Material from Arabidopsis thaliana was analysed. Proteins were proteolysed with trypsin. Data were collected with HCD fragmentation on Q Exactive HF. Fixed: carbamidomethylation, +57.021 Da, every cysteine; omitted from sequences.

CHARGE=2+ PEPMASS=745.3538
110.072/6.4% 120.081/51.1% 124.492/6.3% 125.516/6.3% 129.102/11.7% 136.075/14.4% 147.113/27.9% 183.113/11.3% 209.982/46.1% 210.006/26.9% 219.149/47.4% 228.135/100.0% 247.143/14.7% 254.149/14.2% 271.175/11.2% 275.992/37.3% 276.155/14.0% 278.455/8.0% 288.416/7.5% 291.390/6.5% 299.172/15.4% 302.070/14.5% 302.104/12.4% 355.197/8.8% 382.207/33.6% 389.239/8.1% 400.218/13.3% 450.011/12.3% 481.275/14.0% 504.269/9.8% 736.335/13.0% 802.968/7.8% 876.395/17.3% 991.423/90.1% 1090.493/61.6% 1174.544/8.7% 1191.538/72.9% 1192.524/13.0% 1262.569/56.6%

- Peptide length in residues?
  Peptide length = 14 residues.

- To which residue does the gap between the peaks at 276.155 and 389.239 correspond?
  Gap 113.084: leucine or isoleucine (L/I), residue mass 113.084.

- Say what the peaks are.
  147.113  y1 +K
276.155  y2 +E
389.239  y3 +I
504.269  y4 +D
876.395  y7 +DQE
991.423  y8 +D
1090.493  y9 +V
1191.538  y10 +T
1262.569  y11 +A
228.135  b3 +AGV
299.172  b4 +A
400.218  b5 +T
129.102  y1-H2O
382.207  b5-H2O
481.275  b6-H2O
271.175  a4

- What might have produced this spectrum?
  {"AGVATVDDQEDIEK": "99%"}

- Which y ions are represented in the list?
  y1, y2, y3, y4, y7, y8, y9, y10 and y11.

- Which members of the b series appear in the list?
  b3, b4 and b5.

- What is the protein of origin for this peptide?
  Translation initiation factor IF3-1, mitochondrial (IF3-1, Q6NLP2), residues 285 to 298 (not unique: other genes encoding it, 3).

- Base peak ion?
  m/z 228.135 corresponds to b3, i.e. the first 3 residues (AGV), charge 1+.